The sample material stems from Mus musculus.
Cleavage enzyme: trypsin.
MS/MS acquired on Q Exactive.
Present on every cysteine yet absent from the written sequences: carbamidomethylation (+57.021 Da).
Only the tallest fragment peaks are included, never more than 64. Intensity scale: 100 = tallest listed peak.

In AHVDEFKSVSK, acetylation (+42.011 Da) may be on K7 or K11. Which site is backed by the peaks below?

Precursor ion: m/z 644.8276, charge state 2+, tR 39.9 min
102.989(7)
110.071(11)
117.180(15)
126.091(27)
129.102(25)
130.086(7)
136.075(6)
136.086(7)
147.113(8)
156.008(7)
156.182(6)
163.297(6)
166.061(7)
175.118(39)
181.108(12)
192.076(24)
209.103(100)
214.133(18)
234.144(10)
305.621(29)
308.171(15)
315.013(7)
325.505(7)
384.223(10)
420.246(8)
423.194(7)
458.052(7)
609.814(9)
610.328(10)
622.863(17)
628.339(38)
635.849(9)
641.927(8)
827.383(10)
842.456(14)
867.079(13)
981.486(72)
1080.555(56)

The position is K7, as in AHVDEFK(ac)SVSK. K7, not K11, is consistent with y1 at 147.113, y2 at 234.144 and y4 at 420.246.

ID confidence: firm
Fragment assignments:
209.103	b2
981.486	y8
1080.555	y9
126.091	K(ac)-NH3 immonium
129.102	y1-H2O
308.171	b3
181.108	a2
110.071	H immonium
234.144	y2
420.246	y4
147.113	y1
423.194	b4
130.086	y1-NH3